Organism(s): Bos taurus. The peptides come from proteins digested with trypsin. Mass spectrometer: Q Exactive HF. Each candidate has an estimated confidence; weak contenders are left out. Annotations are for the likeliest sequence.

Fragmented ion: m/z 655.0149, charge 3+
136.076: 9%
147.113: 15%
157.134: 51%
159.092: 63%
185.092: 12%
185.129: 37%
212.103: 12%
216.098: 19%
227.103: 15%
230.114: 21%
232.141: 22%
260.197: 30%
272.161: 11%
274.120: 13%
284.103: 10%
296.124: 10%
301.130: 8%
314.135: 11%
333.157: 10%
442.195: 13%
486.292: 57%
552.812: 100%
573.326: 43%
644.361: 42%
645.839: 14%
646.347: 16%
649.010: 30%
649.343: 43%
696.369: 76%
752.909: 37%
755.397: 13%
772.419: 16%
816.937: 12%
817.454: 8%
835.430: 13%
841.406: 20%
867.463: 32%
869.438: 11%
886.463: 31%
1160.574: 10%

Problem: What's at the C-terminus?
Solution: R, arginine.

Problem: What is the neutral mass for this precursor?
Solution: It is 1962.023 Da, since (m/z − 1.00728) × 3 gives that value.

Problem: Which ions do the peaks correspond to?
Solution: 232.141 y2 +GR; 835.430 y7; 552.812 y9(2+) +LR; 645.839 y11(2+) +AD; 696.369 y12(2+) +T; 752.909 y13(2+) +I; 816.937 y14(2+) +Q; 867.463 y15(2+) +T; 230.114 b2 +QT; 212.103 b2-18; 314.135 b3-17; 442.195 b4-17; 841.406 b8-18; 649.010 precursor-18(3+); 649.343 precursor-17(3+); 136.076 immonium Y; 646.347 y11(2+) M+1

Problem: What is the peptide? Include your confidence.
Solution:
- QTTQITADLRPYITEGR | 0.99
Looks chimeric with: ALSQGFQASWNQASPEIK (3+), giving 147.113 y1; 185.129 b2; 260.197 y2; 272.161 b3; 486.292 y4; 573.326 y5; 644.361 y6; 772.419 y7; 886.463 y8